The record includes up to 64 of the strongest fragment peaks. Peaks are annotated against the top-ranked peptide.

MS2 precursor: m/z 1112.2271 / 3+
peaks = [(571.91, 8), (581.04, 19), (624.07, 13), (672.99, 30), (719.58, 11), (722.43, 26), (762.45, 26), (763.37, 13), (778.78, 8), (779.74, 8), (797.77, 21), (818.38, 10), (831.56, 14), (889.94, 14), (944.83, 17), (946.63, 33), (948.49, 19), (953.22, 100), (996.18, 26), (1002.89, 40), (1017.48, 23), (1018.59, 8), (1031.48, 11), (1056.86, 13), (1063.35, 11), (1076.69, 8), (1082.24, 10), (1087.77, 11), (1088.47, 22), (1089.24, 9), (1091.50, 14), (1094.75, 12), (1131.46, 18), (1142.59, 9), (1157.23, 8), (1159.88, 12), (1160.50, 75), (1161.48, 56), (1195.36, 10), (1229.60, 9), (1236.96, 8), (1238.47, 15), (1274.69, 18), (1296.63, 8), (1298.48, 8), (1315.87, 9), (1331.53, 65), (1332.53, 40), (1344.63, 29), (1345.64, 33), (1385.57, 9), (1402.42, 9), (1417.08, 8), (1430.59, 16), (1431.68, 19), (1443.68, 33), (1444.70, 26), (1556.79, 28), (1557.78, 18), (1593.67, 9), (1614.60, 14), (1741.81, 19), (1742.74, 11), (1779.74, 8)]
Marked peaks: 762.45 y5 | 948.49 y7 +GE | 1063.35 y8 +D | 1160.50 y9 +P | 1274.69 y10 +N | 1331.53 y11 +G | 1430.59 y12 +V | 1593.67 y13 +Y | 797.77 y13++ | 889.94 y15++ +GQ | 946.63 y16++ +L | 996.18 y17++ +V | 1159.88 y20++ +NNV | 1195.36 y21++ +A | 1417.08 y25++ | 818.38 b5 | 1017.48 b7 +QA | 1131.46 b8 +N | 1344.63 b10 +NV | 1443.68 b11 +V | 1556.79 b12 +L | 1741.81 b14 +GQ | 953.22 b15++ +Y | 1002.89 b16++ +V | 1031.48 b17++ +G | 1088.47 b18++ +N | 1315.87 b23++ | 1142.59 y9-H2O | 763.37 y5 M+1 | 1018.59 b7 M+1 | 1161.48 y9 M+1 | 1332.53 y11 M+1 | 1444.70 b11 M+1 | 1557.78 b12 M+1 | 1742.74 b14 M+1
Suggested sequence: [TMT6plex]-C[Carbamidomethyl]ISEVQANNVVLGQYVGNPDGEGEAT[Formyl]K[TMT6plex] (confidence 0.85)
Modified residues: a TMT 6/10/11-plex tag on the N-terminus, carbamidomethylation on C1, formylation on T26 and a TMT 6/10/11-plex tag on K27
Theoretical neutral mass: 3333.6553 Da
Mass error: +1.3 ppm
Intensity explained: 70%
Neutral mass: 3333.659 Da

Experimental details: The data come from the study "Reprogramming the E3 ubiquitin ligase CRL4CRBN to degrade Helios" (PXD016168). This sample is of Homo sapiens origin. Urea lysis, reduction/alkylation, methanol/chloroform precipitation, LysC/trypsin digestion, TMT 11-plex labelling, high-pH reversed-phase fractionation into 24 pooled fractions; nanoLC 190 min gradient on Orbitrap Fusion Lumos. Experimental condition: run type: fraction series; strain: Jurkat; material: cells; health: T-cell acute lymphoblastic leukemia cell line; time: 4 hours; tmt channels: vehicle (DMSO) x3, ALV1 1 µM, ALV2 1 µM; fraction: 2. The protease here was trypsin. Measured on Orbitrap Fusion Lumos (CID). Fragment tolerance: 0.5 m/z.